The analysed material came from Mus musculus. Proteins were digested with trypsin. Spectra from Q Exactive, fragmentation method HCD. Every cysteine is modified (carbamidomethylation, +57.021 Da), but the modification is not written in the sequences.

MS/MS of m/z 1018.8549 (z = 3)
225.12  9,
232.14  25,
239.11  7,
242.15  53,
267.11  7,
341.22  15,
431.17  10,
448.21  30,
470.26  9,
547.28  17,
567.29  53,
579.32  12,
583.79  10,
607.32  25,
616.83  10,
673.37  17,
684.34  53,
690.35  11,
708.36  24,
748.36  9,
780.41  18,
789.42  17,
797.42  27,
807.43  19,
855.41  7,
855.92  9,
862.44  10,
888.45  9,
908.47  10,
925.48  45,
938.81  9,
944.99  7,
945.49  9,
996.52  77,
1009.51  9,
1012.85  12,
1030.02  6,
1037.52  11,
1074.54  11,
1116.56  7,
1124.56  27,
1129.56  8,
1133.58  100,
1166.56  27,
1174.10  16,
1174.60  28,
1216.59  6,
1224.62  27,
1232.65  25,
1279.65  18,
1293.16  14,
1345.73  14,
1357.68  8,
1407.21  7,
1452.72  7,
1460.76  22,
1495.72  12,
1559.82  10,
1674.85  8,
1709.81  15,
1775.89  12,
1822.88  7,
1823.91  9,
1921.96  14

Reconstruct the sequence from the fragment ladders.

The 3+ precursor ion, m/z 1018.8549, has neutral mass 3053.543 Da.

y series, read from the C-terminus, starting from water plus a proton (19.018):
y2 232.14: +213.12 = a gap consistent with G + R, or N + V
y4 448.21: +216.07 = a gap consistent with D + T, or E + S
y5 547.28: +99.07 = V
y6 684.34: +137.06 = H
y7 797.42: +113.08 = L/I
y8 925.48: +128.06 = Q
y9 996.52: +71.04 = A
y10 1133.58: +137.06 = H
y11 1232.65: +99.07 = V
y12 1345.73: +113.08 = L/I
y13 1460.76: +115.03 = D
y14 1559.82: +99.06 = V
y15 1674.85: +115.03 = D
y16 1775.89: +101.04 = T
The last y ion falls 1278.66 short of MH+, which corresponds to an unresolved gap

b ladder as read from the N-terminus, with a proton (1.007) as the base:
b2 242.15: +241.14 = a gap consistent with L/I + Q
b3 341.22: +99.07 = V
b4 470.26: +129.04 = E
b5 607.32: +137.06 = H
b6 708.36: +101.04 = T
b7 807.43: +99.07 = V
b9 1037.52: +230.09 = a gap consistent with E + T, or M + V
b10 1166.56: +129.04 = E
b11 1279.65: +113.09 = L/I
b13 1495.72: +216.07 = a gap consistent with D + T, or E + S
b15 1709.81: +214.09 = a gap consistent with D + V
b17 1921.96: +212.15 = a gap consistent with L/I + V

Result: (241.14 Da)VEHTV(230.09 Da)ELTDVDLVHAQLHV(216.07 Da)(213.12 Da), incomplete where a mass is shown. Mass does not tell L from I, so L stands for either.

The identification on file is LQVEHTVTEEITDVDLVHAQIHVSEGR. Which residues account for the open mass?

241.14 = LQ (calculated 241.143)
230.09 = TE (calculated 230.090)
216.07 = SE (calculated 216.075)
213.12 = GR (calculated 213.123)
Total: 3053.542 Da calculated, 3053.543 Da from the precursor.

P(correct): 99%
Assigned peaks: 225.12 b2-NH3; 232.14 y2; 239.11 int. HT; 242.15 b2; 267.11 int. EH; 341.22 b3; 431.17 int. TDVD; 448.21 y4; 470.26 b4; 547.28 y5; 567.29 y10²⁺; 579.32 a5; 583.79 b10²⁺; 607.32 b5; 616.83 y11²⁺; 673.37 y12²⁺; 684.34 y6; 690.35 b6-H2O; 708.36 b6; 748.36 b13²⁺; 780.41 y14²⁺; 789.42 b7-H2O; 797.42 y7; 807.43 b7; 855.41 b15²⁺; 888.45 y16²⁺; 925.48 y8; 944.99 y17²⁺; 945.49 y17²⁺ M+1; 996.52 y9; 1009.51 y18²⁺; 1012.85 precursor-H2O³⁺; 1030.02 b18²⁺; 1037.52 b9; 1116.56 y10-NH3; 1124.56 y20²⁺; 1129.56 b20²⁺; 1133.58 y10; 1166.56 b10; 1174.10 y21²⁺; 1174.60 y21²⁺ M+1; 1224.62 y22²⁺; 1232.65 y11; 1279.65 b11; 1293.16 y23²⁺; 1345.73 y12; 1407.21 y25²⁺; 1460.76 y13; 1495.72 b13; 1559.82 y14; 1674.85 y15; 1709.81 b15; 1775.89 y16; 1921.96 b17